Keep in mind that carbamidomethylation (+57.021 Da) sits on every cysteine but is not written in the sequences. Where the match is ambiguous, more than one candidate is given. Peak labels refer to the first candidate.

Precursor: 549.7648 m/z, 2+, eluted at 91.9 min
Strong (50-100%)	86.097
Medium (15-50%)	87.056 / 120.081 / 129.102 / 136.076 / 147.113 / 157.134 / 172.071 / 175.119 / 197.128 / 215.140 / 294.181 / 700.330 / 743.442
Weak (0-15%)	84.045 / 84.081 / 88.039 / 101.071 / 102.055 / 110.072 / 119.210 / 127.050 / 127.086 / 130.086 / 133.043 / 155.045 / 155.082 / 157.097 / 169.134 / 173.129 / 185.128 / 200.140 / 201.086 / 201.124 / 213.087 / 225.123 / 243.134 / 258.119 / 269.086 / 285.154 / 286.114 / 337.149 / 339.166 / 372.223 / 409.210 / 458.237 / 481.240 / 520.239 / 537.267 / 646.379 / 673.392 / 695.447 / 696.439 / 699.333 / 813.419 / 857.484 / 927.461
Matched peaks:
m/z 84.045: imm Q-NH3
m/z 84.081: imm K-NH3
m/z 86.097: imm L/I
m/z 87.056: imm N
m/z 88.039: imm D
m/z 101.071: imm Q
m/z 120.081: imm F
m/z 129.102: y1-H2O
m/z 130.086: y1-NH3
m/z 136.076: imm Y
m/z 147.113: y1
m/z 155.045: b2-NH3
m/z 172.071: b2
m/z 258.119: a3
m/z 269.086: b3-NH3
m/z 286.114: b3
m/z 294.181: y2
m/z 409.210: y3
m/z 520.239: y4-NH3
m/z 537.267: y4
m/z 700.330: y5
m/z 813.419: y6
m/z 927.461: y7
Sequence: GNNIYQDFK (99%)
Mods: none; Theoretical neutral mass: 1097.5142 Da; Matched intensity: 53%; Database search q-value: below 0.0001; From protein: PsbP C-terminal domain-containing protein (THAPSDRAFT_2770, B8BVA7); Location: 214-222; Measured neutral mass: 1097.515 Da; Order not fixed by the main ion series: G1-N2

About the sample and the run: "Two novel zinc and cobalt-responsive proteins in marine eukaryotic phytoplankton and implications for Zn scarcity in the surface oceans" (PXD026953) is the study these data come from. Conditions of this sample: organism: Thalassiosira pseudonana; strain: CCMP1335; material: whole cells; treatment: zinc added (no cobalt); time: log phase; medium: EDTA-buffered trace metal seawater medium. The digesting enzyme was trypsin. MS/MS acquired on Q Exactive.